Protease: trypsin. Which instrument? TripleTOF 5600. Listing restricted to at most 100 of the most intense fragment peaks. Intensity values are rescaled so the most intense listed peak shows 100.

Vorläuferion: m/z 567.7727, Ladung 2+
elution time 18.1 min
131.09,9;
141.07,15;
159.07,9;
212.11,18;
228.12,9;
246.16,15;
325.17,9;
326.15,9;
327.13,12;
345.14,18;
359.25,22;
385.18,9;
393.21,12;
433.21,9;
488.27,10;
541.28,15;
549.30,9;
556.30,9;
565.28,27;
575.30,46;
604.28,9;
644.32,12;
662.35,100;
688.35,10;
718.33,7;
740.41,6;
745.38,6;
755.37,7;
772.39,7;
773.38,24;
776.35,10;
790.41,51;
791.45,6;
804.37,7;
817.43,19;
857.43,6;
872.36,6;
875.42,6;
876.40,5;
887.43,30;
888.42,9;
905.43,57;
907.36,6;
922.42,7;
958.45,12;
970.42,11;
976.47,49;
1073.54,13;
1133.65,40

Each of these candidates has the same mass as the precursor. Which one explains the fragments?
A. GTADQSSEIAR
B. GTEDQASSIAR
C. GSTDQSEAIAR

A, sequence GTADQSSEIAR.

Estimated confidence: near certain
Ions assigned:
y6+: 662.35
y8+: 905.43
y7+: 790.41
y9+: 976.47
y5+: 575.30
y8-H2O+: 887.43
y7-NH3+: 773.38
y3+: 359.25
b4+: 345.14
b2-H2O+: 141.07
y2+: 246.16
b4-H2O+: 327.13
y9-H2O+: 958.45
b2+: 159.07
y8-NH3+: 888.42
y7-H2O+: 772.39
b9-NH3+: 872.36